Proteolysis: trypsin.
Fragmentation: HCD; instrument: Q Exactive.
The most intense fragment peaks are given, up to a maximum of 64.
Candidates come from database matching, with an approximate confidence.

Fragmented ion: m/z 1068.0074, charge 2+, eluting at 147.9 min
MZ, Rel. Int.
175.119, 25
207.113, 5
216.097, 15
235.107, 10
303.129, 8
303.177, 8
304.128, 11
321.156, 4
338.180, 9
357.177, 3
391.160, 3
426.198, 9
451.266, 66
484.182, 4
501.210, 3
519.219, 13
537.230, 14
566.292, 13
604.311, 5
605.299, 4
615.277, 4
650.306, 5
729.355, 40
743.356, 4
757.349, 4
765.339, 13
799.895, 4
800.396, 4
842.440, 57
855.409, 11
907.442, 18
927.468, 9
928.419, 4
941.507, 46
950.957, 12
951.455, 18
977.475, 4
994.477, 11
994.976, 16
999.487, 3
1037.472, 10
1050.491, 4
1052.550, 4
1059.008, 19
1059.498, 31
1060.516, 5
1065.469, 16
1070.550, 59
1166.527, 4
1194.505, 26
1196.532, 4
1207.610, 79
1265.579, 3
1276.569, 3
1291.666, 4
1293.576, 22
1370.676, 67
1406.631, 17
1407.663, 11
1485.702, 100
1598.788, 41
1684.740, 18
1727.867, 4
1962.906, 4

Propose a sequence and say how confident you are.
FSSSQIDYHEVIYDLYR, high, 99%

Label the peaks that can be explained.
mz,ion
175.119,y1
338.180,y2
451.266,y3
566.292,y4
729.355,y5
842.440,y6
941.507,y7
1070.550,y8
1207.610,y9
604.311,y9^2
1370.676,y10
1485.702,y11
743.356,y11^2
1598.788,y12
799.895,y12^2
907.442,y14^2
950.957,y15^2
994.477,y16^2
235.107,b2
537.230,b5
650.306,b6
765.339,b7
1065.469,b9
1194.505,b10
1293.576,b11
1684.740,b14
321.156,y2-NH3
1052.550,y8-H2O
855.409,y13-NH3^2
304.128,b3-H2O
391.160,b4-H2O
519.219,b5-H2O
207.113,a2
1037.472,a9
1265.579,a11
1059.008,parent-H2O^2
1059.498,parent-NH3^2
216.097,internal-SQ
303.129,internal-SSQ
357.177,internal-QID
800.396,y12^2 13C
951.455,y15^2 13C
994.976,y16^2 13C

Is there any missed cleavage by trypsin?
Missed sites: 0.

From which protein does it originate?
Sister chromatid cohesion protein PDS5 homolog A (PDS5A, B6EUB3), residues 241 to 257; number of other genes with the same peptide: 4.

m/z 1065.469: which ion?
The m/z 1065.469 peak is b9, meaning the first 9 residues (FSSSQIDYH), charge 1+.

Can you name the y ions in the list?
y1, y2, y3, y4, y5, y6, y7, y8, y9, y10, y11, y12, y14, y15 and y16.